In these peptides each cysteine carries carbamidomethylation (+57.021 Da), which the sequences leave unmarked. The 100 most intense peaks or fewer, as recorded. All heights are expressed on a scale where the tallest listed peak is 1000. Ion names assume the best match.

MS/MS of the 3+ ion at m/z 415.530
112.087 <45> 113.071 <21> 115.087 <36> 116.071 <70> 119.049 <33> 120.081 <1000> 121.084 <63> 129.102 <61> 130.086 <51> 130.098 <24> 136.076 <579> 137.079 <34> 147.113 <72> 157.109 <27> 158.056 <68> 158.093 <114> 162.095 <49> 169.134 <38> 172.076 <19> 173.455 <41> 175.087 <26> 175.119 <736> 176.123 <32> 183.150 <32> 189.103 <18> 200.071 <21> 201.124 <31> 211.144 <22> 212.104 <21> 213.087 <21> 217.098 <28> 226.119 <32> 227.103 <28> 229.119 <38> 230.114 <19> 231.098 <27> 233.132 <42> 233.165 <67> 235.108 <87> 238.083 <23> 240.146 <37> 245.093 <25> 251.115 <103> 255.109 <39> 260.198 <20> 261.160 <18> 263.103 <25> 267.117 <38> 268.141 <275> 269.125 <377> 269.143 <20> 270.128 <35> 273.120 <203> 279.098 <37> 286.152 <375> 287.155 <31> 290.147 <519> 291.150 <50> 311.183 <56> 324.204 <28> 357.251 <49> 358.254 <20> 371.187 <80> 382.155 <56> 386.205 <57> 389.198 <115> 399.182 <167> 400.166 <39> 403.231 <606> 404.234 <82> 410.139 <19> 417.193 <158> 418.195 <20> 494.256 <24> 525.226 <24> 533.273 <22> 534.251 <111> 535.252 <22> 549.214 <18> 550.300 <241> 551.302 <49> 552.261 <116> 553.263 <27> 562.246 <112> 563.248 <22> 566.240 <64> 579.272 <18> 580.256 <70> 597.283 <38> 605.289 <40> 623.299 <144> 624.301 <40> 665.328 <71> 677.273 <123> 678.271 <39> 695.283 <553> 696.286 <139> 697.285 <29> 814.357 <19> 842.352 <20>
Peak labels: {"175.119": "y1", "290.147": "y2", "403.231": "y3", "550.300": "y4", "665.328": "y5", "286.152": "b2", "417.193": "b3", "580.256": "b4", "695.283": "b5", "842.352": "b6", "157.109": "y1-H2O", "158.093": "y1-NH3", "273.120": "y2-NH3", "386.205": "y3-NH3", "533.273": "y4-NH3", "268.141": "b2-H2O", "269.125": "b2-NH3", "399.182": "b3-H2O", "400.166": "b3-NH3", "562.246": "b4-H2O", "677.273": "b5-H2O", "389.198": "a3", "552.261": "a4", "814.357": "a6", "201.124": "internal LD-CO", "229.119": "internal LD", "233.165": "internal FL-CO", "235.108": "internal DF-CO", "261.160": "internal FL", "263.103": "internal DF", "279.098": "internal YD", "410.139": "internal MYD", "566.240": "internal RMYD", "112.087": "immonium R-NH3", "120.081": "immonium F", "136.076": "immonium Y", "121.084": "immonium F 13C", "137.079": "immonium Y 13C", "176.123": "y1 13C", "269.143": "b2-H2O 13C", "270.128": "b2-NH3 13C", "287.155": "b2 13C", "291.150": "y2 13C", "404.234": "y3 13C", "418.195": "b3 13C", "551.302": "y4 13C", "553.263": "a4 13C", "563.248": "b4-H2O 13C", "678.271": "b5-H2O 13C", "696.286": "b5 13C", "697.285": "b5 13C2"}
First choice: ERMYDFLDR
Certainty: confident, 99%
Mods: none | Molecular formula: C54H81N15O17S | Matched intensity: 80% | Cleavages seen: 7 of 8 | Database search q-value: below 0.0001 | Species: Fusobacterium nucleatum | Residues the ladder does not order: E1-R2

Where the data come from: This one is from Fusobacterium nucleatum subsp. nucleatum ATCC 23726. Experimental condition: strain: ATCC 23726; material: cells; genome: NZ_CP028109.1. Digestion enzyme: trypsin. Tandem mass spectra were obtained on Orbitrap Fusion by means of HCD fragmentation.